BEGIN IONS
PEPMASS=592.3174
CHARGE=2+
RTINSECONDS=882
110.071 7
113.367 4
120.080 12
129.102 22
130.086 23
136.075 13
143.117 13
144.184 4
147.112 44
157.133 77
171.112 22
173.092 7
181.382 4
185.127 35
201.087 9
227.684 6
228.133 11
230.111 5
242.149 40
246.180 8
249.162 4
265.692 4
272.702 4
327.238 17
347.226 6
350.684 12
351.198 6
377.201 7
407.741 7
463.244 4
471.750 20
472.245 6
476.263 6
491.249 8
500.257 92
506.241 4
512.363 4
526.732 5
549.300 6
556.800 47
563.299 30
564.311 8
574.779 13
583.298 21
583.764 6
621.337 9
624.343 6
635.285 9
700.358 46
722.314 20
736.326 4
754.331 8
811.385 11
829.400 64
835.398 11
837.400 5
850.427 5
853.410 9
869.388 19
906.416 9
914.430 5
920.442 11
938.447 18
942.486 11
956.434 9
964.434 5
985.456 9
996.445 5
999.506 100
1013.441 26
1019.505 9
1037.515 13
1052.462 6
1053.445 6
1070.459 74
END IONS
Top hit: ALGLEHSETVK
Conf.: 99%
Mods: none | Chemical formula: C51H86N14O18 | Backbone bonds with an ion: 10 of 10 | Source protein: Thioredoxin domain-containing protein 5 (TXNDC5, Q8NBS9) | Position in protein: 231-241 | Protein's organism: Homo sapiens | Measured neutral mass: 1182.620 Da | Order not shown by the fragments: none
Labelled peaks:
| m/z | ion |
|---|---|
| 110.071 | immonium H |
| 129.102 | y1-H2O |
| 130.086 | y1-NH3 |
| 143.117 | LG-CO internal |
| 147.112 | y1 |
| 157.133 | a2 |
| 171.112 | LG internal |
| 185.127 | b2 |
| 242.149 | b3 |
| 246.180 | y2 |
| 347.226 | y3 |
| 350.684 | y6^2 |
| 471.750 | y8^2 |
| 476.263 | y4 |
| 491.249 | y9-H2O^2 |
| 500.257 | y9^2 |
| 556.800 | y10^2 |
| 563.299 | y5 |
| 621.337 | b6 |
| 700.358 | y6 |
| 811.385 | y7-H2O |
| 829.400 | y7 |
| 837.400 | b8 |
| 920.442 | b9-H2O |
| 938.447 | b9 |
| 942.486 | y8 |
| 999.506 | y9 |
| 1019.505 | b10-H2O |
| 1037.515 | b10 |

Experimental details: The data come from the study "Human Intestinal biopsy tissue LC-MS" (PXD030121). The material is from Homo sapiens. Sample details: material: colon biopsy tissue; clinical group: severe ulcerative colitis; treatment: none (no infliximab history). Protein cleavage by trypsin. Acquisition: HCD on Orbitrap Exploris 480.